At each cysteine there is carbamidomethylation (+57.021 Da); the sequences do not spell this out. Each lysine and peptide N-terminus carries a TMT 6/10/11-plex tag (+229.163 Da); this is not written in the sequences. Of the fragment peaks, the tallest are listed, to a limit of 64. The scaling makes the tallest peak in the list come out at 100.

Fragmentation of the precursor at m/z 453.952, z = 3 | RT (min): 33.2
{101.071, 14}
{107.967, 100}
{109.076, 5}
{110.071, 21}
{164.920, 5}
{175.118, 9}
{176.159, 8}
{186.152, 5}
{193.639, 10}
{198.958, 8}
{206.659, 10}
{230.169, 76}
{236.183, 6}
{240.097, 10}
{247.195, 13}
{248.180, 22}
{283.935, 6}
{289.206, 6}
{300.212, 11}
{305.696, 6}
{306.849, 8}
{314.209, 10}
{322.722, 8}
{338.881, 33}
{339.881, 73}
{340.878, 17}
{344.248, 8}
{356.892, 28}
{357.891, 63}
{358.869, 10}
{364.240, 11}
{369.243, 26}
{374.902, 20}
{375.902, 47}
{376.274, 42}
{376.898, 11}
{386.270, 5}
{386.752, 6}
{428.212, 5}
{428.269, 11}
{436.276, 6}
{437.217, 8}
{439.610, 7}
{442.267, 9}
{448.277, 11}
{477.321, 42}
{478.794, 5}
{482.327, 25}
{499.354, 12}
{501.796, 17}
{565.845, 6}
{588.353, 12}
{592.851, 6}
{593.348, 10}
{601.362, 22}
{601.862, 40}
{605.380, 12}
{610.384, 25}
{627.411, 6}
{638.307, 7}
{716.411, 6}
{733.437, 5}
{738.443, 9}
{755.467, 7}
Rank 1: RLQQQTK
Confidence in the match: 0.99
Modifications: only the fixed ones; Calculated monoisotopic mass: 1358.8400 Da; Bonds covered: 6 of 6; Protein: Speckle targeted PIP5K1A-regulated poly(A) polymerase (Tut1, Q8R3F9); Residues: 778-784; Taxon: Mus musculus
Peak labels:
- 230.17: whole tag
- 477.32: y2
- 376.27: y1
- 610.38: b3-NH3
- 482.33: b2-NH3
- 101.07: Q immonium
- 605.38: y3
- 499.35: b2
- 588.35: y3-NH3
- 448.28: prec-NH3³⁺
- 193.64: b1²⁺
- 314.21: b3²⁺
- 738.44: b4-NH3
- 442.27: b5²⁺
- 755.47: b4
- 305.70: b3-NH3²⁺
- 716.41: y4-NH3
- 627.41: b3
- 386.27: b1
- 733.44: y4

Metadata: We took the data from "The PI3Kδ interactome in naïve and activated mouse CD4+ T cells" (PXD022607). The sample was obtained from Mus musculus. Recorded for this sample: material: CD4+ T cell blasts; extract: streptavidin affinity purification; mixed: p110δ-AviTag vs control pull-down, unstimulated vs TCR-stimulated. The protein sample was treated with trypsin for digestion. Fragmentation was carried out by HCD, with Q Exactive Plus as the instrument.